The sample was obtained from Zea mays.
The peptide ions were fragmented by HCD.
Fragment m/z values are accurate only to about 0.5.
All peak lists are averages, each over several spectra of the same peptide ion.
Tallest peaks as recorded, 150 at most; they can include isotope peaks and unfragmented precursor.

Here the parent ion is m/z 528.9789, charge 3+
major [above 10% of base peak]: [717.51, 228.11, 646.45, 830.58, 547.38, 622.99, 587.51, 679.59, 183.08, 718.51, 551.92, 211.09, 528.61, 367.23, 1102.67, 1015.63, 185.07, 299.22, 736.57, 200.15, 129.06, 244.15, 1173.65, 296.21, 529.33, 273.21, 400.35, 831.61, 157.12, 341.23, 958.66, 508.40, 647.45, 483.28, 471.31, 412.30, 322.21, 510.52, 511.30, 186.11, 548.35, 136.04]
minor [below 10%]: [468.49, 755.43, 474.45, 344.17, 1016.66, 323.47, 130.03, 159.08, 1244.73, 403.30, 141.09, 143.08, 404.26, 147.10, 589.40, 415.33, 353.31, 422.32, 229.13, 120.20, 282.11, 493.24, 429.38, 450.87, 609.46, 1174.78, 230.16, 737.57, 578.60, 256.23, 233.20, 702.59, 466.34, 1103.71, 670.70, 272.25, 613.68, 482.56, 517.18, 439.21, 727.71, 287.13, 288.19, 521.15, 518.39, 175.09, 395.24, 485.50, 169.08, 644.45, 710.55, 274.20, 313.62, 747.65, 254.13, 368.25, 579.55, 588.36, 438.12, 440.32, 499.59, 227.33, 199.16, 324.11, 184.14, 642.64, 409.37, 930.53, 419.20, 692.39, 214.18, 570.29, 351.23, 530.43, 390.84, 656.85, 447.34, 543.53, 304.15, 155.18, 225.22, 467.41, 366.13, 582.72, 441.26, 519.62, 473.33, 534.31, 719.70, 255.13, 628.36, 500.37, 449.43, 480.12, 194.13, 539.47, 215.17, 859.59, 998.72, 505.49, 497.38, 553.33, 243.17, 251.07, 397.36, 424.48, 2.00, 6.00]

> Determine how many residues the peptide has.
Its length is 15 residues.

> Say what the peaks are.
147.10 [y1 +K]; 244.15 [y2 +P]; 400.35 [y3 +R]; 547.38 [y4 +F]; 646.45 [y5 +V]; 717.51 [y6 +A]; 830.58 [y7 +L]; 958.66 [y8 +Q]; 1015.63 [y9 +G]; 508.40 [y9^2]; 1102.67 [y10 +S]; 551.92 [y10^2]; 1173.65 [y11 +A]; 587.51 [y11^2]; 1244.73 [y12 +A]; 622.99 [y12^2]; 679.59 [y13^2 +L]; 736.57 [y14^2 +N]; 228.11 [b2 +LN]; 341.23 [b3 +L]; 412.30 [b4 +A]; 483.28 [b5 +A]; 570.29 [b6 +S]; 755.43 [b8 +GQ]; 129.06 [y1-H2O]; 211.09 [b2-NH3]; 395.24 [b4-NH3]; 466.34 [b5-NH3]; 553.33 [b6-NH3]; 200.15 [a2]; 120.20 [imm(F)]; 548.35 [y4 M+1]; 647.45 [y5 M+1]; 718.51 [y6 M+1]; 831.61 [y7 M+1]; 1016.66 [y9 M+1]; 1103.71 [y10 M+1]; 1174.78 [y11 M+1]

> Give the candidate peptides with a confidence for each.
LNLAASGQLAVFRPK
Conf.: 99%
Other possibilities: nothing close

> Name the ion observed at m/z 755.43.
m/z 755.43 is labelled b8, which refers to the first 8 residues (LNLAASGQ), charge 1+.

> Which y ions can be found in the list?
y1, y2, y3, y4, y5, y6, y7, y8, y9, y10, y11, y12, y13 and y14.

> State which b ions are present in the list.
b2, b3, b4, b5, b6 and b8.